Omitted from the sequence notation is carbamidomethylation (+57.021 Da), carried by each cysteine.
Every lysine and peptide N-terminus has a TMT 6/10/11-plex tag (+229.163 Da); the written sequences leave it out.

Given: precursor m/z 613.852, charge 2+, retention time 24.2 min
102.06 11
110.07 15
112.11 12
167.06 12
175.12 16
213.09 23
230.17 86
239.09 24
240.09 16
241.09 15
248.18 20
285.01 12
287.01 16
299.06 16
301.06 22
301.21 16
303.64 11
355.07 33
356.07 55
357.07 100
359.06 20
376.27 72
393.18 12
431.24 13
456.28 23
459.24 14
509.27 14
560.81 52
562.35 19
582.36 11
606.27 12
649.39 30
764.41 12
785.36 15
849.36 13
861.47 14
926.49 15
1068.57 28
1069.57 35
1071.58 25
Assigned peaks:
376.27	y_1
926.49	y_6
301.21	b_1
230.17	cleaved tag
Potential peptides:
1. AGGLCYK, probability 90%
Modified residues: only the fixed ones
Elemental formula: C49[13C]8H93N11[15N]2O14S
Calculated monoisotopic mass: 1225.6895 Da
Matched intensity: 19%
Source protein: Altronate hydrolase (DQK91_19190, A0A6P1ZDA7)
Location: 52-58
Species: Oceanidesulfovibrio marinus
Order not shown by the fragments: G2-Y6
Probable second peptide in the scan: NDM[Oxidation]AGDEPDSWK, charge 3, m/z 613.63; its peaks: b_2 459.24, y_2 562.35, b_3 606.27, y_3 649.39, y_4 764.41, b_6 849.36, y_5 861.47

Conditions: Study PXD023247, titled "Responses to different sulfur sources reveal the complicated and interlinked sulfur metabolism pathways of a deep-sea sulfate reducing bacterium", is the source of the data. Organism of origin: Oceanidesulfovibrio marinus. Experimental condition: run type: fraction series; strain: CS1; material: cells. The proteins had been digested by trypsin. Acquired on Q Exactive Plus with HCD.